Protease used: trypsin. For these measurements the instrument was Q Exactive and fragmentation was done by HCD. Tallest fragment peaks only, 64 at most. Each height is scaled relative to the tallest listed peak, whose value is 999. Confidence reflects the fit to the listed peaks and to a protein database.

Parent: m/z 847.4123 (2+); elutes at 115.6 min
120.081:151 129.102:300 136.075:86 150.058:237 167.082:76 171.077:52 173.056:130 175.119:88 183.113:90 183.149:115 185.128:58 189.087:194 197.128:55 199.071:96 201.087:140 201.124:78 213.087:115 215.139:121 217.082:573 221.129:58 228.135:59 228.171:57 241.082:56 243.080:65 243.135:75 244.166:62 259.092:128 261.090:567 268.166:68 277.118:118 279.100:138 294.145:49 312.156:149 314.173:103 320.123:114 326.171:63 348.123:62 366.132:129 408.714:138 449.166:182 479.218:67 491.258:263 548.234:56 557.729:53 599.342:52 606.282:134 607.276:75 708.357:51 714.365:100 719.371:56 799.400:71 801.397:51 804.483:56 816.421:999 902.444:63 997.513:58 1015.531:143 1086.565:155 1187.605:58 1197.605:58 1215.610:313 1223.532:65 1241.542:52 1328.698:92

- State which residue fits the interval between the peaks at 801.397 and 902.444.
  A difference of 101.047 is observed; it matches threonine (T), residue mass 101.048.

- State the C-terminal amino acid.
  M, that is, methionine.

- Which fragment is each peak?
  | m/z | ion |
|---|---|
| 150.058 | y1 |
| 279.100 | y2 |
| 366.132 | y3 |
| 479.218 | y4 |
| 228.171 | b2 |
| 599.342 | b5 |
| 714.365 | b6 |
| 801.397 | b7 |
| 902.444 | b8 |
| 1015.531 | b9 |
| 1086.565 | b10 |
| 1215.610 | b11 |
| 1328.698 | b12 |
| 708.357 | b13^2+ |
| 261.090 | y2-18 |
| 348.123 | y3-18 |
| 997.513 | b9-18 |
| 1197.605 | b11-18 |
| 314.173 | int. LAE |

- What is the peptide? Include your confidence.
  * VKEELDSTLAELSEM, probability 99%

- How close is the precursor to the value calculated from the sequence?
  Since the calculated m/z is 847.4137, the error works out to -1.6 ppm.

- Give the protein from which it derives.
  Tropomyosin (NEMVEDRAFT_v1g237239, Q6S5G5), residues 228 to 242.

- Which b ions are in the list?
  b2, b5, b6, b7, b8, b9, b10, b11, b12 and b13.